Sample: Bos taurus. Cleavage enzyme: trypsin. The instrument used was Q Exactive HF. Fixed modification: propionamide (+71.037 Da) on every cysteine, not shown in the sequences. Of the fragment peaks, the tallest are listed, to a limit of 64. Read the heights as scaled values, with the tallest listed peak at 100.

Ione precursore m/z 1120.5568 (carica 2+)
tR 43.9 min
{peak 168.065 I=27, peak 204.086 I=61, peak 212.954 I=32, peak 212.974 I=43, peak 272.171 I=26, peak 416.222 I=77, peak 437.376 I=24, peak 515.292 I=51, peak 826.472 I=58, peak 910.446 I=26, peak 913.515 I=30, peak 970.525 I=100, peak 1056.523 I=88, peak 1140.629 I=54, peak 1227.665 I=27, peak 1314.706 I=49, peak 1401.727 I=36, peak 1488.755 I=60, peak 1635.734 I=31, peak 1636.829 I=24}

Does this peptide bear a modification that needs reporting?
Yes: oxidation on M7.

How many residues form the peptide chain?
The peptide has 23 residues.

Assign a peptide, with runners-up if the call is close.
{"TTVTTTM[+15.9949]SSSSGLGSPTIVGSPR": "99%"}

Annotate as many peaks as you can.
272.171 y2, 416.222 y4, 515.292 y5, 826.472 y8, 910.446 y19-18^2, 913.515 y9, 970.525 y10, 1140.629 y12, 1227.665 y13, 1314.706 y14, 1401.727 y15, 1488.755 y16

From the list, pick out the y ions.
y2, y4, y5, y8, y9, y10, y12, y13, y14, y15 and y16.